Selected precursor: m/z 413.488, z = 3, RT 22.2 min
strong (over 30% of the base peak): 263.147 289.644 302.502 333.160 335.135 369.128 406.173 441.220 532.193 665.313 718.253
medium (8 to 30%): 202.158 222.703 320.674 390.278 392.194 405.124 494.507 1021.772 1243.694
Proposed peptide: YGNADGEYC[+119.0041]K
Estimated probability: 90%
Molecular formula: C50H71N13O20S2
Backbone bonds with an ion: 5 of 9
Species: Homo sapiens
Measured neutral mass: 1237.442 Da
Assigned peaks: 335.135 (b3), 369.128 (y2), 406.173 (b4), 532.193 (y3), 718.253 (y5)

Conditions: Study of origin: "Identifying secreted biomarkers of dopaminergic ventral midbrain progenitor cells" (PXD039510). Species: Homo sapiens. Recorded for this sample: method: label-free LC-MS/MS, Q Exactive HF-X. Peptides were produced with trypsin as the protease. Ion dissociation was performed by HCD.